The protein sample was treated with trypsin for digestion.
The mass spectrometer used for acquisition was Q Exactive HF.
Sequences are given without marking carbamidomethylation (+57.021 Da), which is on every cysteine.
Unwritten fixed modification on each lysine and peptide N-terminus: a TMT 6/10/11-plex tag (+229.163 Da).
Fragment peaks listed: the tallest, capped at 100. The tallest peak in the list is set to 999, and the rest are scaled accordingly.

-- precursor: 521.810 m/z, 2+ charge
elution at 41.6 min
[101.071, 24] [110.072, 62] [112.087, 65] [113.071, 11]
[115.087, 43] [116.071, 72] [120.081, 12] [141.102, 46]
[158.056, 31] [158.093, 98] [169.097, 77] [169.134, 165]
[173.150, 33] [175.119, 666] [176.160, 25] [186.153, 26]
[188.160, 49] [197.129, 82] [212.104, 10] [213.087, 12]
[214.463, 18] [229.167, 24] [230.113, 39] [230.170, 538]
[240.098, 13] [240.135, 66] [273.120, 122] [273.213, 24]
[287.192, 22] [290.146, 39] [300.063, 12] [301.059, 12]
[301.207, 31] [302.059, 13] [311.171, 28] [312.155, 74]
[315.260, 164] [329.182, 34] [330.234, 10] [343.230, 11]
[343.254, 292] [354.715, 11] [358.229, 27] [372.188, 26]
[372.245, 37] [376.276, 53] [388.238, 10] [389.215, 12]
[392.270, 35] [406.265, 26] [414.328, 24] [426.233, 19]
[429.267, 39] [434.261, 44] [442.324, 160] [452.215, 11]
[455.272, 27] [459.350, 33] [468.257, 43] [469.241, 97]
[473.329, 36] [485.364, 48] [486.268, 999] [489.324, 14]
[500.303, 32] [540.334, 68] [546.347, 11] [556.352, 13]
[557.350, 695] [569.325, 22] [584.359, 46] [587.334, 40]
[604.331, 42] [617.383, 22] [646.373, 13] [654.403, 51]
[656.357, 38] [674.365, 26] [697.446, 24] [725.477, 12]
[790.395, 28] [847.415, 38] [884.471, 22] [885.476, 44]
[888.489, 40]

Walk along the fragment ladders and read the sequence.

A neutral mass of 1041.605 Da follows from the precursor at m/z 521.810 with charge 2+.

y series, read from the C-terminus, starting from water plus a proton (19.018):
y1 175.119: +156.101 = R
y2 290.146: +115.027 = D
y3 389.215: +99.069 = V
y4 486.268: +97.053 = P
End of the y ladder to MH+: 556.34 = residues not identified by this step

b series, N-terminal residue first, counted from a proton (1.007):
b1 343.254: +342.247 = L/I with the terminal +229.16
b2 442.324: +99.070 = V
b3 557.350: +115.026 = D
b4 654.403: +97.053 = P
Gap between the last b ion and the whole peptide (MH+, less water): 370.20 = residues not identified by this step

LVDPVDR matches; calculated mass 1041.602 Da. Note that the steps do not separate L from I.

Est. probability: 0.99
Peak assignments: 112.087 is imm. R-NH3, 158.093 is y1-NH3, 169.134 is int PV-CO, 175.119 is y1, 197.129 is int PV, 213.087 is int DP, 230.170 is cleaved tag, 273.120 is y2-NH3, 290.146 is y2, 312.155 is int VDP, 315.260 is a1, 343.254 is b1, 372.188 is y3-NH3, 389.215 is y3, 414.328 is a2, 442.324 is b2, 468.257 is y4-H2O, 469.241 is y4-NH3, 486.268 is y4, 557.350 is b3, 654.403 is b4